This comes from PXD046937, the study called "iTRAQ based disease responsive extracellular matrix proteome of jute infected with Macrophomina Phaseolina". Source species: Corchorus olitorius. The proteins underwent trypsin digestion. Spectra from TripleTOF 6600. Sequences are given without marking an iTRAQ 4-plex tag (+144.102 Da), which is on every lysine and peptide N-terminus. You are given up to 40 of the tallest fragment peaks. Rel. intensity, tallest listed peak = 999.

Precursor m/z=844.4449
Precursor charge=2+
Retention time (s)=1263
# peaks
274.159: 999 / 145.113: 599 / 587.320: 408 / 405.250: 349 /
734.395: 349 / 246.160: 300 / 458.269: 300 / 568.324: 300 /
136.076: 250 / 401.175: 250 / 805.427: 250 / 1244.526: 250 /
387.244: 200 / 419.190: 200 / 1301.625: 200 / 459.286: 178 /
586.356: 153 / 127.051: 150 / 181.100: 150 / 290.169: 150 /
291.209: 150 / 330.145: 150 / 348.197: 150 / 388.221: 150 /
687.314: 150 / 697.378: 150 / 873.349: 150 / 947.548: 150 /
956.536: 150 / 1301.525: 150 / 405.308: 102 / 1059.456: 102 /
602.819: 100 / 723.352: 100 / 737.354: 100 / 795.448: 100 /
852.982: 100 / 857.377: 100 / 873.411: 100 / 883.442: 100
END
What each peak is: 136.076 imm. Y | 145.113 intact tag | 246.160 a1 | 274.159 b1 | 291.209 y1 | 387.244 b2 | 388.221 y2-17 | 405.250 y2 | 419.190 int. AEFA | 458.269 b3 | 568.324 y3 | 587.320 b4 | 697.378 y4 | 734.395 b5 | 805.427 b6 | 883.442 y6 | 1301.625 y10
Candidates: {"EIAEFAVSEYNK": "99%"}
Molecular formula: C71[13C]6H118N16[15N]2O24; Calculated monoisotopic mass: 1686.8708 Da; Error: +2.6 ppm; Matched intensity: 62%; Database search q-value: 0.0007; Protein match: Proteinase inhibitor I25, cystatin (COLO4_31900, A0A1R3H2Z8); Position in protein: 31-42; Species: Corchorus olitorius; Neutral mass: 1686.875 Da